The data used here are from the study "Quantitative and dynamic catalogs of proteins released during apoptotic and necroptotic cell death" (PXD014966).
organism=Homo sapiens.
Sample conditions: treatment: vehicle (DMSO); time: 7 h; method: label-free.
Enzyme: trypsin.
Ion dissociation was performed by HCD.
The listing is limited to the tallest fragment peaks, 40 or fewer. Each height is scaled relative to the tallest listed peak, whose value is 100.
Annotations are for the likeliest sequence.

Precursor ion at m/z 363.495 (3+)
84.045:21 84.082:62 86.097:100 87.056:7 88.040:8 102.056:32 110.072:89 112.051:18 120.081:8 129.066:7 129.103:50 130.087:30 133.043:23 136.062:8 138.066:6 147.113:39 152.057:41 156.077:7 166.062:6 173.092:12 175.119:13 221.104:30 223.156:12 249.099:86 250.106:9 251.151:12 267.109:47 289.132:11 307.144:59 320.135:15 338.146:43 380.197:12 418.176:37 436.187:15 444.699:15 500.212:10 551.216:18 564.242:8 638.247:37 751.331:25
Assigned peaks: 147.11 = y1, 307.14 = y2, 436.19 = y3, 551.22 = y4, 638.25 = y5, 751.33 = y6, 444.70 = y7++, 338.15 = b3, 129.10 = y1-H2O, 130.09 = y1-NH3, 289.13 = y2-H2O, 418.18 = y3-H2O, 267.11 = y4-H2O++, 500.21 = y8-H2O++, 320.14 = b3-H2O, 173.09 = a2, 223.16 = internal HI-CO, 251.15 = internal HI, 84.05 = E-H2O immonium, 84.08 = K-NH3 immonium, 86.10 = L/I immonium, 88.04 = D immonium, 102.06 = E immonium, 110.07 = H immonium, 133.04 = C(cam) immonium
Putative peptide: AEHISDEC[+57.0215]K [high]
Mods: carbamidomethylation on C8
Molecular formula: C43H69N13O18S
Monoisotopic mass: 1087.4604 Da
Bond coverage: 7 of 8
Protein match: Large ribosomal subunit protein uL3 (RPL3, P39023)
Protein positions: 107-115
Protein's organism: Homo sapiens
Observed mass: 1087.463 Da
Order taken from the database: A1-E2